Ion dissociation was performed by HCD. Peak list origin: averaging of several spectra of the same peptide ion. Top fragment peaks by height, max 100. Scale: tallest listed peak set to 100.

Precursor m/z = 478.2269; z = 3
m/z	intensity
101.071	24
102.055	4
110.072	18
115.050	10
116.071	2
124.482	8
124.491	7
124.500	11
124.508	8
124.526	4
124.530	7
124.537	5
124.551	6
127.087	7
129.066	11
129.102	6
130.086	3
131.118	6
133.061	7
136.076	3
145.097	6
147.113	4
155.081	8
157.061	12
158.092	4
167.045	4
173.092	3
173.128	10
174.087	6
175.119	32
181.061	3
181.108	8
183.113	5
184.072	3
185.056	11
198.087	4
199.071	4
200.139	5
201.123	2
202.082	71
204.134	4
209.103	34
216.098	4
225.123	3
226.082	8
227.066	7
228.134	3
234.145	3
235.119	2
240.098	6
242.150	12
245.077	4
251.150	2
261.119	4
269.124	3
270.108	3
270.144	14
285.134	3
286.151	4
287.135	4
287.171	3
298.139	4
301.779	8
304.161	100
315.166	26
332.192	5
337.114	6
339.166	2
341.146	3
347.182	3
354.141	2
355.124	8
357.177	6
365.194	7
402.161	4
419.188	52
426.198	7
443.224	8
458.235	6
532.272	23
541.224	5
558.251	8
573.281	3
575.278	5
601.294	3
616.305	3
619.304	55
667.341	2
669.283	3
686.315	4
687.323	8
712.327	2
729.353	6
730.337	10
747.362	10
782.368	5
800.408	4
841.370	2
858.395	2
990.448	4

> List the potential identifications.
- SNLQDQQSIDER: high, 99%

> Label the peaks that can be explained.
imm. Q (101.071) | imm. E (102.055) | y1-NH3 (158.092) | internal SI-CO (173.128) | a2 (174.087) | y1 (175.119) | internal SI-H2O (183.113) | b2-H2O (184.072) | b2-NH3 (185.056) | internal QS-H2O (198.087) | internal NL-CO (200.139) | internal SI (201.123) | b2 (202.082) | internal QS (216.098) | internal DE-H2O (227.066) | internal NL (228.134) | internal LQ (242.150) | internal DE (245.077) | y2-H2O (286.151) | y2-NH3 (287.135) | a3 (287.171) | b3-NH3 (298.139) | y2 (304.161) | b3 (315.166) | internal LQD (357.177) | y3-NH3 (402.161) | y3 (419.188) | b4-NH3 (426.198) | b4 (443.224) | y4 (532.272) | b5-NH3 (541.224) | b5 (558.251) | y5-H2O (601.294) | y5 (619.304) | b6-NH3 (669.283) | b6 (686.315) | y6-H2O (729.353) | y6-NH3 (730.337) | y6 (747.362) | y7-NH3 (858.395) | y8 (990.448)

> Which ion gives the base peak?
The peak at m/z 304.161 comes from y2, that is, the last 2 residues (ER), charge 1+.

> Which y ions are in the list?
y1, y2, y3, y4, y5, y6 and y8.

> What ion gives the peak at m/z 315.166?
Ion: b3. m/z: 315.166. Corresponds to the first 3 residues (SNL), charge 1+.

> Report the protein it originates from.
UPF0304 protein YfbU (yfbU, P0A8W8), residues 77 to 88.